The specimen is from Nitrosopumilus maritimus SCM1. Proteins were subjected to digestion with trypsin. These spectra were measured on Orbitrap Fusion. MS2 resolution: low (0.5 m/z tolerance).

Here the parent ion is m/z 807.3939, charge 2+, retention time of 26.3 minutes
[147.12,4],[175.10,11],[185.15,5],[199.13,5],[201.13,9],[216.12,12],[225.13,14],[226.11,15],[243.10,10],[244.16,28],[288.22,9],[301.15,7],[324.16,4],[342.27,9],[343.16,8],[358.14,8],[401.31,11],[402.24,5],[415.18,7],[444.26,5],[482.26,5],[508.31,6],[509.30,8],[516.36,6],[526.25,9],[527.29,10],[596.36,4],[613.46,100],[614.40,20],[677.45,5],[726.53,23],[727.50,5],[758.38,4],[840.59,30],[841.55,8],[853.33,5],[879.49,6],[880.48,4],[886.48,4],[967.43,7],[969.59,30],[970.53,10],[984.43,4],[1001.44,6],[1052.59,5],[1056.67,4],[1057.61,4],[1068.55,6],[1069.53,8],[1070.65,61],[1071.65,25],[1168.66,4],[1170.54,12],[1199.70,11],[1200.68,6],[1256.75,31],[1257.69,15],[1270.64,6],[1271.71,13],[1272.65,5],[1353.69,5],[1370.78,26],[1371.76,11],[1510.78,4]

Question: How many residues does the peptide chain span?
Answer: Peptide length = 14 residues.

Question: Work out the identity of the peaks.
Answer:
613.46  y(5)
1070.65  y(9)
1256.75  y(11)
840.59  y(7)
969.59  y(8)
244.16  b(2)
1370.78  y(12)
1071.65  y(9) isotope
726.53  y(6)
614.40  y(5) isotope
226.11  b(2)-H2O
1257.69  y(11) isotope
216.12  a(2)
401.31  y(3)
175.10  y(1)
1199.70  y(10)
1371.76  y(12) isotope
527.29  b(5)-NH3
970.53  y(8) isotope
526.25  b(5)-H2O
288.22  y(2)
358.14  b(3)
841.55  y(7) isotope
415.18  b(4)
1200.68  y(10) isotope
1001.44  b(9)
1353.69  y(12)-NH3
727.50  y(6) isotope
1052.59  y(9)-H2O
984.43  b(9)-NH3
596.36  y(5)-NH3

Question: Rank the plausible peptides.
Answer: NENGETENLPDIIR - 99%